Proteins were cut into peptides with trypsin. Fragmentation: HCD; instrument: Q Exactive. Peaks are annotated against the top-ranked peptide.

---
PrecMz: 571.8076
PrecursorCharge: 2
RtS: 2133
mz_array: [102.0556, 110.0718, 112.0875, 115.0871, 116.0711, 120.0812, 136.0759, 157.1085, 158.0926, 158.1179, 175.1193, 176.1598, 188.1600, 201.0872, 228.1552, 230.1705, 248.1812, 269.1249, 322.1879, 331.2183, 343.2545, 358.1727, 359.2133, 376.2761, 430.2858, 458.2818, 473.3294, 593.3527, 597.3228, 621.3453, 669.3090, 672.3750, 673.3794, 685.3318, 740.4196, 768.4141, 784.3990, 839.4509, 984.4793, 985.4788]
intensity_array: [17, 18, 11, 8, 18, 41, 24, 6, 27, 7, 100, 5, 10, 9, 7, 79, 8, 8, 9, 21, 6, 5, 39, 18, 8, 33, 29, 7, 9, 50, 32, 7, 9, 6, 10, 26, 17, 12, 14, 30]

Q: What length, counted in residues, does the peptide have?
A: The peptide is 7 residues long.

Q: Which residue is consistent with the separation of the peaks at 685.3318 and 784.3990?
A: The residue matching the gap of 99.0672 is valine (V), residue mass 99.0684.

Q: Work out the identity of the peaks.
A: 175.12 (y1+ +R) | 685.33 (y5+) | 784.40 (y6+ +V) | 359.21 (b1+ +[+229.1629]-E) | 458.28 (b2+ +V) | 621.35 (b3+ +Y) | 768.41 (b4+ +F) | 839.45 (b5+ +A) | 157.11 (y1-H2O+) | 158.09 (y1-NH3+) | 358.17 (y3-NH3+) | 331.22 (a1+) | 430.29 (a2+) | 593.35 (a3+) | 740.42 (a4+) | 201.09 (internal AE) | 102.06 (Imm-E) | 112.09 (Imm-R-NH3) | 120.08 (Imm-F) | 136.08 (Imm-Y) | 230.17 (cleaved tag)

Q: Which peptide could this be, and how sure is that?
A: [+229.1629]-EVYFAER
Match confidence: very high, 99%
Runners-up: none